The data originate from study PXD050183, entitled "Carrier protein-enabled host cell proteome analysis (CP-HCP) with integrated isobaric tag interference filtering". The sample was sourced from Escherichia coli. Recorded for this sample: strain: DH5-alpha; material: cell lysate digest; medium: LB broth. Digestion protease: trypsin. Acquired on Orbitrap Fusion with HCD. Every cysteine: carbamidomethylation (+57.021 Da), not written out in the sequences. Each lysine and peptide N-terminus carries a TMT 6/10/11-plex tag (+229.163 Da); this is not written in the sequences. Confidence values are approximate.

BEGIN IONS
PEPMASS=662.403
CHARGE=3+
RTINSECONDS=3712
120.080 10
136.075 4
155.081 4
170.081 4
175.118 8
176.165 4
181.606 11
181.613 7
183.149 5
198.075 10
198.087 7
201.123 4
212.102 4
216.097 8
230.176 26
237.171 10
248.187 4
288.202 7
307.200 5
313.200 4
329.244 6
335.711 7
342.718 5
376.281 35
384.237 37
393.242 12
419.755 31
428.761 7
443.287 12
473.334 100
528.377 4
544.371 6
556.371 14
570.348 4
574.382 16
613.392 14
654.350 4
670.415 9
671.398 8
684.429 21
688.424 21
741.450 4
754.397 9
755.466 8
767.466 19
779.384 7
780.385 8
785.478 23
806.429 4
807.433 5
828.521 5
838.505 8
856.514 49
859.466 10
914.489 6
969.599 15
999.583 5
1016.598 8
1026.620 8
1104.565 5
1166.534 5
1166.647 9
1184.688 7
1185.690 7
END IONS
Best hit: VNLGATAIGTGLNTPK
Confidence: 0.99
Close rivals: n/a
PTMs: only the fixed ones | Formula: C82[13C]8H155N21[15N]2O26 | Explained intensity: 57% | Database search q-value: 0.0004 | Protein: Aspartate ammonia-lyase (aspA, Q8XDS0) | Position in protein: 228-243 | Protein's organism: Escherichia coli | Residues whose order the peaks leave open: T10-G11
Ion assignments: 473.334 [y2]; 856.514 [b7]; 376.281 [y1]; 785.478 [b6]; 684.429 [b5]; 688.424 [y4]; 767.466 [b6-H2O]; 574.382 [y3]; 969.599 [b8]; 613.392 [b4]; 556.371 [b3]; 443.287 [b2]; 237.171 [y2^2]; 670.415 [y4-H2O]; 1026.620 [b9]; 838.505 [b7-H2O]; 1016.598 [y8]; 671.398 [y4-NH3]; 1185.690 [b11 isotope]; 335.711 [y4-H2O^2]; 1184.688 [b11]; 329.244 [b1]; 999.583 [y8-NH3]; 828.521 [a7]; 528.377 [a3]